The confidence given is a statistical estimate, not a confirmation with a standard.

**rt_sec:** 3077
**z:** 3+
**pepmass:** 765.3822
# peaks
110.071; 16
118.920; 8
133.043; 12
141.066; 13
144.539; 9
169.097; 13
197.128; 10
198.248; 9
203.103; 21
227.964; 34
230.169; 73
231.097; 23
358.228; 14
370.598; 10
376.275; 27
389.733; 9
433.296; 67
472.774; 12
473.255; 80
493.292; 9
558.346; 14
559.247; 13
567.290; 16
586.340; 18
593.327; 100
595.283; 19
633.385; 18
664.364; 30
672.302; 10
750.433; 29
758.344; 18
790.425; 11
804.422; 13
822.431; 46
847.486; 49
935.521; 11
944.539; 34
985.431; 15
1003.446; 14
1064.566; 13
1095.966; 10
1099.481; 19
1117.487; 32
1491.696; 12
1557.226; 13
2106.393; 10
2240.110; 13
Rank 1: TEVQHYSGTNIELGTAC[+57.0215]GK[+229.1629], secure
PTMs: carbamidomethylation on C17 and a TMT 6/10/11-plex tag on K19
Molecular formula: C94[13C]4H157N26[15N]O34S
Intensity explained: 56%
Residues whose order the peaks leave open: T1-E2, V3-H5, S7-T9, G14-T15
Fragment matches:
y3 593.33
whole tag 230.17
y2 433.30
y6 822.43
b10 1117.49
y4 664.36
y1 376.28
b2 231.10
a2 203.10
b5 595.28
b10-H2O 1099.48
b6 758.34
imm H 110.07
a5 567.29
b9-H2O 985.43
b9 1003.45
b10++ 559.25
y8 1064.57
y6-H2O 804.42
imm C(cam) 133.04
y7 935.52

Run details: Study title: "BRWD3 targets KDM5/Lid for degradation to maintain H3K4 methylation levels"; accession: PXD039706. The sample material stems from Drosophila melanogaster. Sample details: material: embryos; time: 18-24 h after egg laying; extract: anti-HA immunoprecipitation; mixed conditions: BRWD3-HA IP and Oregon-R control IP, 3 replicates each. Peptides were generated by digestion with trypsin. Instrument and fragmentation method: Orbitrap Fusion, HCD.